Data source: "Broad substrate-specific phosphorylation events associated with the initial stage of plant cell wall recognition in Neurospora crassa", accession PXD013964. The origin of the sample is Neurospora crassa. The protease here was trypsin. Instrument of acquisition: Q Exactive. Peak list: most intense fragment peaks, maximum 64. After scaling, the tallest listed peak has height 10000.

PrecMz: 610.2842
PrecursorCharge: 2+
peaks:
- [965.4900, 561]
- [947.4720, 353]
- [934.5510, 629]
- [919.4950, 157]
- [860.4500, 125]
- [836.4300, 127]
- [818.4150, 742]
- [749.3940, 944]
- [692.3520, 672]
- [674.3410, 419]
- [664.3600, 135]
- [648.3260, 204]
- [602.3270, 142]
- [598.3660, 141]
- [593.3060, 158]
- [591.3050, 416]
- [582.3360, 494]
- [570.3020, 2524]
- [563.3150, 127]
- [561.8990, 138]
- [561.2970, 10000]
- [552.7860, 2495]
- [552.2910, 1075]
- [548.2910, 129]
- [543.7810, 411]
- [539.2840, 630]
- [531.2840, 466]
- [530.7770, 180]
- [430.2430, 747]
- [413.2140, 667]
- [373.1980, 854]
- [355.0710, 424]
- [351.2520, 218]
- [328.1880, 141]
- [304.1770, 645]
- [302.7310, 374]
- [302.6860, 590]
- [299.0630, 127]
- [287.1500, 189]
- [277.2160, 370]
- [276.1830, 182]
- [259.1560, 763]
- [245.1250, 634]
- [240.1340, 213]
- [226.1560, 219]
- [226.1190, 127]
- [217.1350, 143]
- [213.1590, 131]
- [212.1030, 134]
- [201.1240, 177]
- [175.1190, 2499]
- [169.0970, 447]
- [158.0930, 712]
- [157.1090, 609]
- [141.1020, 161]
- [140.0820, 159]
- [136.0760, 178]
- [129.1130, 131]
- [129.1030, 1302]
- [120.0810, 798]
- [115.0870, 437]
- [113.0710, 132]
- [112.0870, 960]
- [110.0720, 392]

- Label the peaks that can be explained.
  175.12: y1 +R, 430.24: y4 +PAS, 531.28: y5 +T, 602.33: y6 +A, 749.39: y7 +F, 304.18: b2 +RF, 157.11: y1-H2O, 158.09: y1-NH3, 245.13: y2-NH3, 413.21: y4-NH3, 818.42: y8-H3PO4, 965.49: y9-H3PO4, 287.15: b2-NH3, 373.20: b3-H3PO4, 591.31: b5-H3PO4, 692.35: b6-H3PO4, 860.45: b8-H3PO4, 947.47: b9-H3PO4, 129.11: a1, 276.18: a2, 561.30: precursor-H3PO4++, 141.10: int(PA-CO), 169.10: int(PA), 112.09: immonium R-NH3, 120.08: immonium F

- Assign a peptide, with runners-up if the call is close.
  RFS(+79.97)FATPASR (0.99)

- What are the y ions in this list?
  y1, y4, y5, y6 and y7.